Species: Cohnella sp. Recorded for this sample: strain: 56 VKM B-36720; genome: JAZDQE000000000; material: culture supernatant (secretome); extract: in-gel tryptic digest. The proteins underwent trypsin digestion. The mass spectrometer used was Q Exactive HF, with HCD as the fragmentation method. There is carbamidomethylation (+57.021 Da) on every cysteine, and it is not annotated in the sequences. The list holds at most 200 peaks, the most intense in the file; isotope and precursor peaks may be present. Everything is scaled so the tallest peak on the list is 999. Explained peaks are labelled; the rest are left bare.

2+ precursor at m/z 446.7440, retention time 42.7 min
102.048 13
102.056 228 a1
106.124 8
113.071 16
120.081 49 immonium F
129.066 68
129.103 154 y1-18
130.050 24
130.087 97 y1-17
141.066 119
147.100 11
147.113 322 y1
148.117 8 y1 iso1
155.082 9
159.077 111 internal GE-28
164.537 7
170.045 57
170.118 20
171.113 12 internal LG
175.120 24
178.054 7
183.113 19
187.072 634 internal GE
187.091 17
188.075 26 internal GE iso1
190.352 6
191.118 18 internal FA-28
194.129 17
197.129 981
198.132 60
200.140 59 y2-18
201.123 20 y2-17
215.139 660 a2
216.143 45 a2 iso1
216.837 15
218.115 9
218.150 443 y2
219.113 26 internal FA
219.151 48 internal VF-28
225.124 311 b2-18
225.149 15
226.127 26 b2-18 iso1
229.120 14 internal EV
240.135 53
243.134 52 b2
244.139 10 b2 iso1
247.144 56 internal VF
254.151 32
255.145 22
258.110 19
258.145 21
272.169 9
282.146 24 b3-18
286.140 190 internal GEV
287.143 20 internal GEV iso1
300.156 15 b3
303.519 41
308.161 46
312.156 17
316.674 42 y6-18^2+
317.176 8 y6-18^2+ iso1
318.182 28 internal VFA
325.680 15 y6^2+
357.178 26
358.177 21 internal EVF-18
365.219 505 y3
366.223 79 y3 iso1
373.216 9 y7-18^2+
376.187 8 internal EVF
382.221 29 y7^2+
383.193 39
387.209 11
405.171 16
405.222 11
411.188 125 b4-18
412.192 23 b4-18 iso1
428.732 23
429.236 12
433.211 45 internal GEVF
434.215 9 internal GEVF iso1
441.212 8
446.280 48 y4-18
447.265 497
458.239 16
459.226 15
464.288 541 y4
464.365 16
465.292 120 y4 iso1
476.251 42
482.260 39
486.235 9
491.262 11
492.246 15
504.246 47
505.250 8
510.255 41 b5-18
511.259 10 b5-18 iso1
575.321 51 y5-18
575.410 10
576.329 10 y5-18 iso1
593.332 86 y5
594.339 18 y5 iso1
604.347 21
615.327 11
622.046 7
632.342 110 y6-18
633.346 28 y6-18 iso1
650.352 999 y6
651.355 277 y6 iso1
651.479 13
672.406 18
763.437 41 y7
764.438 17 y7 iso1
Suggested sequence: ELGEVFAK, probability 99%
Formula: C41H65N9O13
Theoretical neutral mass: 891.4702 Da
Explained intensity: 72%
Backbone bonds with an ion: 7 of 7
Order not fixed by the main ion series: none